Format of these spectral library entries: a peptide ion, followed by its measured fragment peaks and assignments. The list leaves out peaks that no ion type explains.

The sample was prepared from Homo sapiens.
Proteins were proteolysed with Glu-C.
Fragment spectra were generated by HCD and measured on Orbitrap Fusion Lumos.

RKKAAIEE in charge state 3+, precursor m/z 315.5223
84.045 <1.000> <imm E-H2O>
84.081 <0.111> <imm K-NH3>
86.097 <0.769> <imm L/I>
102.055 <0.542> <imm E>
130.050 <0.794> <y_1-H2O>
148.061 <0.455> <y_1>
259.093 <0.055> <y_2-H2O>
278.191 <0.079> <b_5++>
334.733 <0.050> <b_6++>
484.336 <0.067> <b_4>
527.379 <0.111> <a_5>
555.374 <0.154> <b_5>
Certainty: 0.99